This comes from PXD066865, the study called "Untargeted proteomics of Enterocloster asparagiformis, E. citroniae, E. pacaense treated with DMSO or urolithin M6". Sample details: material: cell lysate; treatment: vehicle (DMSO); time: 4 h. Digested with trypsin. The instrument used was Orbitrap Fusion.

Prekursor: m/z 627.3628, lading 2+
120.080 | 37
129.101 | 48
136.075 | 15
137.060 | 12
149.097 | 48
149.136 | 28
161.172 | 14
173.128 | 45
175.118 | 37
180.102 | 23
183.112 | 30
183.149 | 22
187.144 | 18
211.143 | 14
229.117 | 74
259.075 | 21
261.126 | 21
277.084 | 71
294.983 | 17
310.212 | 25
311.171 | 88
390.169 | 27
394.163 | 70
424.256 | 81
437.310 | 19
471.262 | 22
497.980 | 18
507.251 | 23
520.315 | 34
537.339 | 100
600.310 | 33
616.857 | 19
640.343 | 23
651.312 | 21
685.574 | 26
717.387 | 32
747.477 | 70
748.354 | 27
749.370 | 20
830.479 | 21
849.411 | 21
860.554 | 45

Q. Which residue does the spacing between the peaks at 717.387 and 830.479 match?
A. Gap: 113.092 | Match: leucine or isoleucine (L/I) | Residue mass: 113.084

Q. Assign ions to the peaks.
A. 394.163 = y3 | 507.251 = y4 | 717.387 = y6 | 830.479 = y7 | 311.171 = b3 | 424.256 = b4 | 537.339 = b5 | 747.477 = b7 | 860.554 = b8 | 229.117 = y2-H2O | 520.315 = b5-NH3 | 183.149 = internal LP-CO | 211.143 = internal LP | 259.075 = internal M[+15.9949]E-H2O | 261.126 = internal IM[+15.9949] | 277.084 = internal M[+15.9949]E | 310.212 = internal PVI | 390.169 = internal IM[+15.9949]E | 437.310 = internal ILPI | 471.262 = internal PIIM[+15.9949] | 600.310 = internal PIIM[+15.9949]E

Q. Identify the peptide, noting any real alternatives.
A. NPVILPIIM[+15.9949]EV (0.99)

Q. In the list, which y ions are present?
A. y3, y4, y6 and y7.

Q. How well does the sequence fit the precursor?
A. The m/z should be 627.3623 in theory, so the error is +0.8 ppm.

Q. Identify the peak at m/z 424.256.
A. The signal at m/z 424.256 is annotated b4: the first 4 residues (NPVI), charge 1+.